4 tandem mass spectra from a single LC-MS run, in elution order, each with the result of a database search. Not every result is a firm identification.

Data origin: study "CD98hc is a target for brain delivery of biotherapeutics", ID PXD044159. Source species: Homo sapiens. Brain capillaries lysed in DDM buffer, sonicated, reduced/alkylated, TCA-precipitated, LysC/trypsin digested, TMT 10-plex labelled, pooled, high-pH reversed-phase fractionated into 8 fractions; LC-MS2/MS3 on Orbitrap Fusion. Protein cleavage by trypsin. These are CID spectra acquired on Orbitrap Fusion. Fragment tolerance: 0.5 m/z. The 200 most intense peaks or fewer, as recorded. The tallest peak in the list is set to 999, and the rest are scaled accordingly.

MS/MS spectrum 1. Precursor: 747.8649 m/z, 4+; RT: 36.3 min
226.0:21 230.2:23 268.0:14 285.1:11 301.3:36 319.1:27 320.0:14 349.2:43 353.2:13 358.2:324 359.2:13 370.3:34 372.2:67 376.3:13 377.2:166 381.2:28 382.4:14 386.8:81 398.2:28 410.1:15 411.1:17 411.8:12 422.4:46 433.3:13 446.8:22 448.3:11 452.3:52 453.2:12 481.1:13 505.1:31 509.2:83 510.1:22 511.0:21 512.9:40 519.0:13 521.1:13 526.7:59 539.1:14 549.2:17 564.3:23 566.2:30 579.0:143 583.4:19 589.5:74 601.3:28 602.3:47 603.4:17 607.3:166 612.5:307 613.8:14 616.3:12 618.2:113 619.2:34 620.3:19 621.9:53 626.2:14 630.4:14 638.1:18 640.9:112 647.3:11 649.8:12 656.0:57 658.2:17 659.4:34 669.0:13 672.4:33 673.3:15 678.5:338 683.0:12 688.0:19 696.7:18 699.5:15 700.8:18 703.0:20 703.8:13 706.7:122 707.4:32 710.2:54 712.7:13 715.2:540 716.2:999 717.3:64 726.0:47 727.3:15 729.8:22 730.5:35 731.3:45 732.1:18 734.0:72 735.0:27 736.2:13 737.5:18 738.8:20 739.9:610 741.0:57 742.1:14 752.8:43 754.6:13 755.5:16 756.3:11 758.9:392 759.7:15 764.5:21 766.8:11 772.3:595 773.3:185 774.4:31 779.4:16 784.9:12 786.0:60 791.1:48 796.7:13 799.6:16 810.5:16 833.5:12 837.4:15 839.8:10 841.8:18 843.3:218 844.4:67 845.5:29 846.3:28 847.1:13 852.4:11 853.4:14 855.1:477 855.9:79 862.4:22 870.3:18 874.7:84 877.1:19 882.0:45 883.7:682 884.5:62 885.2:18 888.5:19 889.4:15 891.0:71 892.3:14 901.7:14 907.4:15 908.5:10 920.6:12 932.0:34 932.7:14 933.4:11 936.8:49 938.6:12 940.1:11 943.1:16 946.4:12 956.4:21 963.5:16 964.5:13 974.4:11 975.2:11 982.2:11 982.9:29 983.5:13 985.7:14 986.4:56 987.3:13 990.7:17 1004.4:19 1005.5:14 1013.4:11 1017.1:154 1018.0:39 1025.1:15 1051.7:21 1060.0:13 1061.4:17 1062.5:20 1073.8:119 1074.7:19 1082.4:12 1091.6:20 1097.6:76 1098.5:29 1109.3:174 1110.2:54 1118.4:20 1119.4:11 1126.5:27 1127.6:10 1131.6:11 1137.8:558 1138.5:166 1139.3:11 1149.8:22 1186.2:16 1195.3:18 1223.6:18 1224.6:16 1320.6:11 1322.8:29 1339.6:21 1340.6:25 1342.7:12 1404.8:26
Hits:
  [+229.1629]-QGPSGASGERGPP[+15.9949]GPMGPP[+15.9949]GLAGPP[+15.9949]GESGR | likely, 65%
Assignments: y3 (319.1) | y5 (505.1) | y6 (618.2) | y7 (715.2) | y8 (772.3) | y8^2 (386.8) | y9 (843.3) | y10 (956.4) | y12 (1126.5) | y13^2 (612.5) | y14^2 (640.9) | b1 (358.2) | b10^2 (579.0) | b11^2 (607.3) | b16^2 (855.1) | b17^2 (883.7) | b18^2 (932.0) | b20^2 (1017.1) | b21^2 (1073.8) | b22^2 (1109.3) | b23^2 (1137.8) | b2-NH3 (398.2) | b10-H2O (1138.5) | b17-H2O^2 (874.7) | y22^3 or y15^2 (706.7) | b1 isotope (359.2) | y6 isotope (619.2) | y8 isotope (773.3) | y9 isotope (844.4) | y12 isotope (1127.6)

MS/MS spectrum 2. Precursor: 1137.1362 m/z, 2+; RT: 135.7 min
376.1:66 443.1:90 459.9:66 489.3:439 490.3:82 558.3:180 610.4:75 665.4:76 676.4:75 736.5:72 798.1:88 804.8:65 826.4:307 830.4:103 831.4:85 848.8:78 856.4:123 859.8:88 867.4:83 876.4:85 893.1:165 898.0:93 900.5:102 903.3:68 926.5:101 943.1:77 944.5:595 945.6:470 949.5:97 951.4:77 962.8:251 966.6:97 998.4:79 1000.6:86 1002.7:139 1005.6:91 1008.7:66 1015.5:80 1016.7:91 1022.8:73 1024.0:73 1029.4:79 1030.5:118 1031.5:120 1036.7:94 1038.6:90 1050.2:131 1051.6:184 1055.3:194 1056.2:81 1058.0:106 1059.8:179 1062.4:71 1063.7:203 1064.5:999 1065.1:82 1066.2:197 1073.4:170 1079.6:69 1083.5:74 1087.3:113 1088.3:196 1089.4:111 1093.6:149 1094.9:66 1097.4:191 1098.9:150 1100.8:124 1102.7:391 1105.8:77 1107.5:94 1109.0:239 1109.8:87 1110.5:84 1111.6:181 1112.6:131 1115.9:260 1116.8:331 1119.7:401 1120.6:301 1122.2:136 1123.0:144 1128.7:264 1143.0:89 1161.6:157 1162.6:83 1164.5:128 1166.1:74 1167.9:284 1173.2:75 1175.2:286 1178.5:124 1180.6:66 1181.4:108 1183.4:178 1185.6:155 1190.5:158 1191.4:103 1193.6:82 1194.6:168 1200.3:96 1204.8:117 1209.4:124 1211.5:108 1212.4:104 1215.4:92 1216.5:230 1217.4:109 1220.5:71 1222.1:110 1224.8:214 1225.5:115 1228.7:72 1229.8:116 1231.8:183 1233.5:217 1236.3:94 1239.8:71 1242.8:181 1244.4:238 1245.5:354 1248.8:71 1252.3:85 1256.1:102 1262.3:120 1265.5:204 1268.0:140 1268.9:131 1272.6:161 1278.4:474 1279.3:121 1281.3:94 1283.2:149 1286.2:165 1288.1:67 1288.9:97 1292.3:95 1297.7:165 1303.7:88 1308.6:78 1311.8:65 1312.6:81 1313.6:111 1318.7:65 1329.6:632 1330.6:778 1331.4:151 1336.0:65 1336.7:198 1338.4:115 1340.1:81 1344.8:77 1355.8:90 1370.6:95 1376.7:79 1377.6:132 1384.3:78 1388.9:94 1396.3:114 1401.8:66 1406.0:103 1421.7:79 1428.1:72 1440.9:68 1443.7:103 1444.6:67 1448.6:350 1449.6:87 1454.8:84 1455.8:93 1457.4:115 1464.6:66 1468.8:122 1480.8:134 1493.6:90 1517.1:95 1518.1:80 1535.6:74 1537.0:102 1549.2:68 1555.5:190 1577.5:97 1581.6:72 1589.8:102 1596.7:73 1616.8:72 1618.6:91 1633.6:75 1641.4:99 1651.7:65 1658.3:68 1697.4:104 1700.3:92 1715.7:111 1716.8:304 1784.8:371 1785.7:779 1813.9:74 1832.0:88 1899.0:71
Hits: no reliable match

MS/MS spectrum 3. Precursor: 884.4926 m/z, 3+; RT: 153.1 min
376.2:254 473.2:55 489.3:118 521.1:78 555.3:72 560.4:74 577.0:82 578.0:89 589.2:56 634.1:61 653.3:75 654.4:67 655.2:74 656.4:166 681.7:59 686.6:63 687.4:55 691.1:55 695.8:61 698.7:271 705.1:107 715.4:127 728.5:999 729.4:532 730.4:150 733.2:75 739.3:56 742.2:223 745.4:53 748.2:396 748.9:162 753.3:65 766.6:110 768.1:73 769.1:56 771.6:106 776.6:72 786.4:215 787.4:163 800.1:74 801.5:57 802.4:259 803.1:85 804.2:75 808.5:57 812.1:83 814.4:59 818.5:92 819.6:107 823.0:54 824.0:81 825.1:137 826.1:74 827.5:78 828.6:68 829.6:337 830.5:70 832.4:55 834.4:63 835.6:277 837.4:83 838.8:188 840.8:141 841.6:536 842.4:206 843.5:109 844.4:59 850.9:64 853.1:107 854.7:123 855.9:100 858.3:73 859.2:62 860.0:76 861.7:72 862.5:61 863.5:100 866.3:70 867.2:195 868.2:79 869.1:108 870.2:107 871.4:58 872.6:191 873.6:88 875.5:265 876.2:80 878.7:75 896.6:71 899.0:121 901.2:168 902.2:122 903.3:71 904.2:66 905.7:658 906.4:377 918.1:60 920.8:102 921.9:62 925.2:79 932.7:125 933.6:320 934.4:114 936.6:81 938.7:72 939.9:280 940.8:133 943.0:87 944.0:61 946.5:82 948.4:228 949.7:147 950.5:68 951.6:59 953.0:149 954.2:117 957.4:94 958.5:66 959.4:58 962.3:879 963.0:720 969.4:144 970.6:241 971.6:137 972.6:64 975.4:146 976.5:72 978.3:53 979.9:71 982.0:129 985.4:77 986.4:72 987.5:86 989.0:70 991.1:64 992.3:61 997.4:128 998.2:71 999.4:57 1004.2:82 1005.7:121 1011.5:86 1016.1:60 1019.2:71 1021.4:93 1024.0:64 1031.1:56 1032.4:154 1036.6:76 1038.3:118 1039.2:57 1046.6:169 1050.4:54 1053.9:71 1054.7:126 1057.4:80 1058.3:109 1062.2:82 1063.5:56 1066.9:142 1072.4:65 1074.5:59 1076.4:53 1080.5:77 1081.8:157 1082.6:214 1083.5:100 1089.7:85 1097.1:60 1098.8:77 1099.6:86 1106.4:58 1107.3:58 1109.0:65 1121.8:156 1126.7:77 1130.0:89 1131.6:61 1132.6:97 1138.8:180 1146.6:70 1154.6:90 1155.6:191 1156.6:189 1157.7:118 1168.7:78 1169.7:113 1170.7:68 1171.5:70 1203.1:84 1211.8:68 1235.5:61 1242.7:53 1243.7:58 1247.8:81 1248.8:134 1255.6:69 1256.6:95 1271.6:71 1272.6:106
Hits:
  [+229.1629]-LLVVVTDGESHDGEELPAALK[+229.1629] isolated at M+1 | confident, 99%
Calculated monoisotopic mass: 2649.4631 Da; Share of listed intensity explained: 26%; Protein match: Integrin alpha-10 (ITGA10, O75578); Position in protein: 270-290; Species: Homo sapiens; Order not shown by the fragments: L2-V5, D7-S10, H11-D12, P17-A18
Assignments: y1 (376.2) | y3 (560.4) | y5 (728.5) | y6 (841.6) | y7 (970.6) | y8 (1099.6) | y9 (1156.6) | y11^2 (705.1) | y15^2 (899.0) | y16^2 (949.7) | y20^2 (1154.6) | b6 (854.7) | b10 (1242.7) | b15^2 (905.7) | b16^2 (962.3) | b19^2 (1081.8) | y8-NH3 (1082.6) | b12^2 or y12^2 (748.2) | y5 isotope (729.4) | y6 isotope (842.4) | y7 isotope (971.6) | y8-NH3 isotope (1083.5) | y9 isotope (1157.7)

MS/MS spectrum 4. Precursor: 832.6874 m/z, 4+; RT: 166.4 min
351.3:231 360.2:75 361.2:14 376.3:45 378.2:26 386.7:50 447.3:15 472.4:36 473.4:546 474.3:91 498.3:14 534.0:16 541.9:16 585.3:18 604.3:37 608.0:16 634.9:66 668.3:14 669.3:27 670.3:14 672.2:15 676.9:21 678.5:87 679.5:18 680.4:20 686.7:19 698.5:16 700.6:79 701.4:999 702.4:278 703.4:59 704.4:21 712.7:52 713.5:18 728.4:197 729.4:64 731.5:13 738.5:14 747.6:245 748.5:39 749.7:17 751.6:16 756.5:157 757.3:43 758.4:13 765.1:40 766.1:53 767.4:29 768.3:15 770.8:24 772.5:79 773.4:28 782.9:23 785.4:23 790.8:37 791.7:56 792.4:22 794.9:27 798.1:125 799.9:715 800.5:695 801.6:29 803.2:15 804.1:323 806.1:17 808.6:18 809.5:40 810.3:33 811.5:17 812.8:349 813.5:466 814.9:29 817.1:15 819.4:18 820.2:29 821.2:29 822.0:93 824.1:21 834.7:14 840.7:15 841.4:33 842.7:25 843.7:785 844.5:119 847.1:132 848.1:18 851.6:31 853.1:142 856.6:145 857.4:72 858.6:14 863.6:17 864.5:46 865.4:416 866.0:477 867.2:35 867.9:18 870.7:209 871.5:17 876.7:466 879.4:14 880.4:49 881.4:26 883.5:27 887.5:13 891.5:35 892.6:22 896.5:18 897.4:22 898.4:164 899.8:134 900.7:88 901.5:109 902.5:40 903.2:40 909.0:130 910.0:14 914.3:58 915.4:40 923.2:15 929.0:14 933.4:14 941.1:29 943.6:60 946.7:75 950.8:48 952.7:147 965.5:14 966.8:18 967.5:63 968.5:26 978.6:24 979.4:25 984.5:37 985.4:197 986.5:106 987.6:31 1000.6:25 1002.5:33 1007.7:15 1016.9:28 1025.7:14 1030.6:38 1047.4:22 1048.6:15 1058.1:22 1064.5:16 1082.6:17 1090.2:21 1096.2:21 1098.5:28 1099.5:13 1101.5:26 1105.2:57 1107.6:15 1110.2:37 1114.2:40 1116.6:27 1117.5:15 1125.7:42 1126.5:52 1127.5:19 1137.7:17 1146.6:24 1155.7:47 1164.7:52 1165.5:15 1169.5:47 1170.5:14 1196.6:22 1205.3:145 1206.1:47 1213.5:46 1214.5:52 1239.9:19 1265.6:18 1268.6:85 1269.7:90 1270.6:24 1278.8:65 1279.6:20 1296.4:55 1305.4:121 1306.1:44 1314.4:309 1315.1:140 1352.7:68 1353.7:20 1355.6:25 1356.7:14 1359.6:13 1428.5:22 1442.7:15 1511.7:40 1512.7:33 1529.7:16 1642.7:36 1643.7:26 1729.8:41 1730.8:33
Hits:
  YTLPPGVDPTQVSSSLSPEGTLTVEAPMPK[+229.1629] | confident, 99%
Calculated monoisotopic mass: 3326.7159 Da; Precursor mass error: +1.4 ppm; Share of listed intensity explained: 44%; Protein match: Heat shock protein beta-1 (HSPB1, P04792); Position in protein: 142-171; Species: Homo sapiens; Order not shown by the fragments: Y1-L3, P4-V7, D8-Q11, P18-L22
Assignments: y1 (376.3) | y2 (473.4) | y3 (604.3) | y4 (701.4) | y4^2 (351.3) | y5 (772.5) | y6 (901.5) | y7 (1000.6) | y8 (1101.5) | y13^2 (799.9) | y15^2 (899.8) | y16^2 (943.6) | b3 (378.2) | b7 (728.4) | b11 (1169.5) | b12 (1268.6) | b13^2 (678.5) | b16 (1642.7) | b16^2 (822.0) | b17 (1729.8) | b17^2 (865.4) | b26^2 (1314.4) | y6-H2O (883.5) | b15-H2O^2 (756.5) | b16-H2O^2 (812.8) | b17-H2O^2 (856.6) | b24-H2O^2 (1205.3) | b25-H2O^2 (1269.7) | b26-H2O^2 (1305.4) | y14^2 or b8 (843.7) | y2 isotope (474.3) | y4 isotope (702.4) | b7 isotope (729.4) | y5 isotope (773.4) | y6 isotope (902.5) | b11 isotope (1170.5) | b16 isotope (1643.7) | b17 isotope (1730.8)